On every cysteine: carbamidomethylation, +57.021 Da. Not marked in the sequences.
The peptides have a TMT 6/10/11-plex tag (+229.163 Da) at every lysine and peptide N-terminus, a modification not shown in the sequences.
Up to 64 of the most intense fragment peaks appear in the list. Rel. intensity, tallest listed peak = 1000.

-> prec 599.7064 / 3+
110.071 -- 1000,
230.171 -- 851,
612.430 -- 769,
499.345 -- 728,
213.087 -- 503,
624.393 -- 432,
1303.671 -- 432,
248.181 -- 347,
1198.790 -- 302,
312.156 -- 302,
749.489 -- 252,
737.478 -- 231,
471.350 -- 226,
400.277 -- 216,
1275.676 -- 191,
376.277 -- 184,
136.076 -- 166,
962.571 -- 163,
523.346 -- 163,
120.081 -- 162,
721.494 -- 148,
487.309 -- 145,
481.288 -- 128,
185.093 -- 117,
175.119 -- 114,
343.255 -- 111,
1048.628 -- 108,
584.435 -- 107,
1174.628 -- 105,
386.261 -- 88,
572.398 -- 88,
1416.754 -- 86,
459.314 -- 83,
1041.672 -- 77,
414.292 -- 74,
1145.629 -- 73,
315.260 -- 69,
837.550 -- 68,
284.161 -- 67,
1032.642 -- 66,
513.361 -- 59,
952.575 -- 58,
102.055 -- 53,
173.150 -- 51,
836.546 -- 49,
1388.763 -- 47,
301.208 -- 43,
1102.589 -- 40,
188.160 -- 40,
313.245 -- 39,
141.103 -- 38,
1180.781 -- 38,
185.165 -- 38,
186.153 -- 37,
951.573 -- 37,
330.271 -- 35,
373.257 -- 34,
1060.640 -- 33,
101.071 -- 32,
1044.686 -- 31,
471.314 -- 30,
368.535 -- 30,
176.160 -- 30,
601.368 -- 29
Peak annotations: 523.346 [y2]; 624.393 [y3]; 737.478 [y4]; 836.546 [y5]; 951.573 [y6]; 1048.628 [y7]; 343.255 [b1]; 400.277 [b2]; 499.345 [b3]; 612.430 [b4]; 749.489 [b5]; 481.288 [b7(2+)]; 1060.640 [b8]; 315.260 [a1]; 471.350 [a3]; 584.435 [a4]; 721.494 [a5]; 1032.642 [a8]; 185.093 [PD-CO internal]; 213.087 [PD internal]; 312.156 [PDV internal]; 459.314 [TK internal]; 572.398 [ITK internal]; 110.071 [immonium H]; 120.081 [immonium F]; 230.171 [tag ion]
Candidates, best first: {"LGVLHPDVITKF": "99%"}
Modified residues: only the fixed ones
Mass error: +0.4 ppm
Intensity explained: 66%
Backbone bonds with an ion: 10 of 11
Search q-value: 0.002
From protein: Phenylalanine--tRNA ligase beta subunit (FARSB, Q9NSD9)
Taxon: Homo sapiens
Precursor neutral mass: 1796.097 Da
Specificity: one end was not made by the enzyme

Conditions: The sample derives from Homo sapiens. Conditions of this sample: strain: iPSC line with NKX2-1 GFP and SFTPC tdTomato reporters; material: iPSC-derived alveolar epithelial type 2 cells; genotype: doxycycline-inducible KRAS G12D in AAVS1; extract: whole proteome; tmt mix: doxycycline vs vehicle. The proteins were cleaved with trypsin. For these measurements the instrument was Q Exactive HF-X. Multiply charged fragments may be listed at their singly charged m/z, since the data were charge-deconvoluted.